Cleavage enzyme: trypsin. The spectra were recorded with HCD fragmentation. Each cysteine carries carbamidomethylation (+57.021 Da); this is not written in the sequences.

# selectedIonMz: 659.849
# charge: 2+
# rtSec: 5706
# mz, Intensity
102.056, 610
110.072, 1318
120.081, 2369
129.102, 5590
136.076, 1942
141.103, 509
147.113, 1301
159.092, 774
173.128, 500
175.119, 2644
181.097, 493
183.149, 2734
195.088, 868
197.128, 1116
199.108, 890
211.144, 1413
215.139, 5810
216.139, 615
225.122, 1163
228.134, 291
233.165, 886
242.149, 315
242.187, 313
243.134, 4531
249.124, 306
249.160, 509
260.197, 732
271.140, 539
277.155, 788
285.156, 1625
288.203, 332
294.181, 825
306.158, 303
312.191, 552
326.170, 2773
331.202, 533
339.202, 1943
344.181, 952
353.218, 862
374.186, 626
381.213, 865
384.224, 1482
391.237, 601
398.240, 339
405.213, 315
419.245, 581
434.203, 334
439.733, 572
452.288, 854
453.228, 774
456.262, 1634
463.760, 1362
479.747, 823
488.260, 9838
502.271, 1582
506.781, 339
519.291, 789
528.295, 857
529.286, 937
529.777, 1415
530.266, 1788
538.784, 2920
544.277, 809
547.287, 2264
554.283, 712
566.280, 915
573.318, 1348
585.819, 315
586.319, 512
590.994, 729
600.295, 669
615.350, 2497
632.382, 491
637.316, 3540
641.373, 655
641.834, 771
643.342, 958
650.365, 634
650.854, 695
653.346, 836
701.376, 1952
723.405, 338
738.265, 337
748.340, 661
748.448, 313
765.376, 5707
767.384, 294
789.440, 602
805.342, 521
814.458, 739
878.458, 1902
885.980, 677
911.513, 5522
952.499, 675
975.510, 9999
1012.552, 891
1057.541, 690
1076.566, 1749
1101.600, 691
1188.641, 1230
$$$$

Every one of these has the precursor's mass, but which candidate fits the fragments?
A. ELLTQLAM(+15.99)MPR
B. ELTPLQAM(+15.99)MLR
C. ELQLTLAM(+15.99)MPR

The answer is B. Matched fragment ions of the b and y series: 4 for A, 14 for B and 4 for C.

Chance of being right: 95%
Also possible: ELTPLQAMM(+15.99)LR - 5%
Peak identities (best match): {"y1": 175.12, "y2": 288.20, "y3": 419.25, "y4": 566.28, "y5": 637.32, "y6": 765.38, "y7": 878.46, "y7(2+)": 439.73, "y8": 975.51, "y8(2+)": 488.26, "y9": 1076.57, "y9(2+)": 538.78, "b2": 243.13, "b3": 344.18, "y5-CH4SO": 573.32, "y6-CH4SO": 701.38, "y7-CH4SO": 814.46, "y8-CH4SO": 911.51, "y8-CH4SO(2+)": 456.26, "y8-NH3(2+)": 479.75, "y9-CH4SO(2+)": 506.78, "y9-H2O(2+)": 529.78, "y9-NH3(2+)": 530.27, "y10-H2O(2+)": 586.32, "b2-H2O": 225.12, "b3-H2O": 326.17, "a1": 102.06, "a2": 215.14, "internal TP-H2O": 181.10, "internal PL-CO": 183.15, "internal TP": 199.11, "internal PL": 211.14, "internal LQ": 242.15, "internal LTP-H2O": 294.18, "internal LTP": 312.19, "internal PLQ": 339.20}